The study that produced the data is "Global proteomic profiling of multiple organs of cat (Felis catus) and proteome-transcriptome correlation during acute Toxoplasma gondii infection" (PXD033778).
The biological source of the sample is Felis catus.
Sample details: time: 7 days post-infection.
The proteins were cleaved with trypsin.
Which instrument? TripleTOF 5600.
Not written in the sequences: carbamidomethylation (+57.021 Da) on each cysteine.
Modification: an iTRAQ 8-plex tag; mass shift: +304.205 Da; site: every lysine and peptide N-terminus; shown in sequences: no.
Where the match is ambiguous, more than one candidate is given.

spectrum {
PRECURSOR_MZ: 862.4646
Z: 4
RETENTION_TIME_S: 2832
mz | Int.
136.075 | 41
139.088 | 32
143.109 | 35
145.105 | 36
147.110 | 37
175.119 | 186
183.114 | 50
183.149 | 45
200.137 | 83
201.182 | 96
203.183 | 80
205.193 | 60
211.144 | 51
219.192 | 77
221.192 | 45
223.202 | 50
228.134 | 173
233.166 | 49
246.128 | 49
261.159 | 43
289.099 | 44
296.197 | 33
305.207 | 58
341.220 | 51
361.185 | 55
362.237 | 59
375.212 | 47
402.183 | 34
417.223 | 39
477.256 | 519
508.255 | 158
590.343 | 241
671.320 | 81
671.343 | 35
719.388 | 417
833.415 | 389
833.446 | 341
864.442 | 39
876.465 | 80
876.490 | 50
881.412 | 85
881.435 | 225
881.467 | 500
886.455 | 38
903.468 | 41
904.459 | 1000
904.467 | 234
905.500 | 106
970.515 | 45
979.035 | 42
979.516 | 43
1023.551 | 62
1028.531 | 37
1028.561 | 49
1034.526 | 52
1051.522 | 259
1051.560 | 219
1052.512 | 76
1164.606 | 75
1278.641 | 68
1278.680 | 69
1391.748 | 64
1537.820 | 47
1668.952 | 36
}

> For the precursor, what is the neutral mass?
3445.829 Da. Working: subtract the proton mass 1.00728 from the m/z, then multiply by 4.

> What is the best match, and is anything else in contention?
{"GDLENAFLNLVQCIQNKPLYFADR": "confident"}

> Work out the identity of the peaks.
b2 (477.256), y7 (881.467), b4 (719.388), b5 (833.446), b7 (1051.522), b3 (590.343), b6 (904.467), y1 (175.119), int(LN) (228.134), y4 (508.255), y5 (671.320), b8 (1164.606), b9 (1278.680), b10 (1391.748), a7 (1023.551), b1 (362.237), y3 (361.185), b7-NH3 (1034.526), int(PL) (211.144), int(LNL) (341.220), int(FL-CO) (233.166), y14(2+) (1028.561), y10-H2O (1537.820), int(PL-CO) (183.149), y13-NH3(2+) (970.515), int(QC) (289.099), int(FL) (261.159), y13(2+) (979.035), imm. Y (136.075), y7-NH3 (864.442), b6-H2O (886.455), y11 (1668.952), int(QCI) (402.183)

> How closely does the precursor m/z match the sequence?
The deviation from the calculated m/z of 862.4642 is +0.4 ppm.

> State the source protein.
Annexin (ANXA2, A0ABI8A2I2), residues 278 to 301.